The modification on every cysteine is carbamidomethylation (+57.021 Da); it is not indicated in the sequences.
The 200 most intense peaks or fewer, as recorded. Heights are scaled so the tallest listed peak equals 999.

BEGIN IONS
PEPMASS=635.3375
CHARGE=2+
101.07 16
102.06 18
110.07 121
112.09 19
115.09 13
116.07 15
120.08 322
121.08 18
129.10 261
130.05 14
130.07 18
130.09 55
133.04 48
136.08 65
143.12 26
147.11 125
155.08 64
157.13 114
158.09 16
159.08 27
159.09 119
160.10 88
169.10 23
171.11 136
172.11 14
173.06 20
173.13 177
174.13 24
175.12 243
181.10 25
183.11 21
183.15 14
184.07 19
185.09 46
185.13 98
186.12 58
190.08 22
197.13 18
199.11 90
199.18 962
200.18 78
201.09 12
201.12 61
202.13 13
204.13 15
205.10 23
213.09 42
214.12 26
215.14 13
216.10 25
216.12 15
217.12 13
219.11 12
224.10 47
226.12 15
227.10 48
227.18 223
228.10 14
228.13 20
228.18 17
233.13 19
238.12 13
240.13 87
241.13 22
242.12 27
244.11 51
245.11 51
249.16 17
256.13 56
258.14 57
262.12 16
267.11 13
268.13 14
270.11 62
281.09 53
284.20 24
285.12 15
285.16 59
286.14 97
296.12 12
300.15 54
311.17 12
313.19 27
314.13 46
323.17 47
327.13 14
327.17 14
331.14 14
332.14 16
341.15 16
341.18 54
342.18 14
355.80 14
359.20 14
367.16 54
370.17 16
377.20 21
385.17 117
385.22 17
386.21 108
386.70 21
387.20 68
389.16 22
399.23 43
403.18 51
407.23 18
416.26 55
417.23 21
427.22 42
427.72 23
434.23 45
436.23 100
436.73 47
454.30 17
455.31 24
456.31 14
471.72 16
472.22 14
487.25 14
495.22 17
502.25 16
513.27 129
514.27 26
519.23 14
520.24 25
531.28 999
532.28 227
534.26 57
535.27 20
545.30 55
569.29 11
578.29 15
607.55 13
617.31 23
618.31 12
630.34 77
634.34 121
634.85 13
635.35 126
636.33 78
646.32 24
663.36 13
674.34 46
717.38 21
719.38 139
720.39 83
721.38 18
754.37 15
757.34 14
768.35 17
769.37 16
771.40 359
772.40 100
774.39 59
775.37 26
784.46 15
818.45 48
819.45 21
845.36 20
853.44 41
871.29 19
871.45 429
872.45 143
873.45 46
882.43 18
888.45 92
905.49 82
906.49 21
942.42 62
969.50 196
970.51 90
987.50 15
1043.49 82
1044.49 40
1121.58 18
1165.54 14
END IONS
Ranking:
1) LIGDPGSVPGTEK, 0.99
Molecular formula: C55H92N14O20
Backbone bonds with an ion: 10 of 12
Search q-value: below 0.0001
Protein: Large ribosomal subunit protein bL27m (mrp7, Q1K730)
Residues: 307-319
Observed mass: 1268.660 Da
Order not fixed by the main ion series: T11-E12
Assigned peaks: [(102.06, "immonium E"), (129.10, "y1-H2O"), (130.09, "y1-NH3"), (143.12, "internal-IG-CO"), (147.11, "y1"), (155.08, "internal-PG"), (171.11, "internal-IG"), (173.06, "internal-GD"), (185.09, "internal-DP-CO"), (197.13, "internal-VP"), (199.18, "a2"), (200.18, "a2+i"), (213.09, "internal-DP"), (224.10, "internal-PGS-H2O"), (227.18, "b2"), (228.18, "b2+i"), (238.12, "internal-PGT-H2O"), (242.12, "internal-PGS"), (256.13, "internal-PGT"), (258.14, "y2-H2O"), (270.11, "internal-GDP"), (284.20, "b3"), (286.14, "internal-IGD"), (327.13, "internal-GDPG"), (341.18, "internal-PGSV"), (342.18, "internal-PGSV+i"), (359.20, "y7^2"), (377.20, "y3"), (385.17, "internal-PGTE"), (399.23, "b4"), (427.22, "y9-H2O^2"), (427.72, "y9-H2O^2+i"), (434.23, "y4"), (436.23, "y9^2"), (436.73, "y9^2+i"), (513.27, "y5-H2O"), (531.28, "y5"), (532.28, "y5+i"), (630.34, "y6"), (717.38, "y7"), (774.39, "y8"), (818.45, "b9-H2O"), (819.45, "b9-H2O+i"), (853.44, "y9-H2O"), (871.45, "y9"), (872.45, "y9+i"), (873.45, "y9+2i"), (1043.49, "y11"), (1044.49, "y11+i")]

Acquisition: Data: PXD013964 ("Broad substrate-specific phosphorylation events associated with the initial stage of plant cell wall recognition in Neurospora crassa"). Source species: Neurospora crassa. Conditions of this sample: strain: FGSC 2489; genotype: wild type; medium: Vogel's salts, pre-grown on 2% sucrose; treatment: D-xylose; dose: 2 mM; time: 2 minute. The enzyme used for digestion was trypsin. MS used: Q Exactive.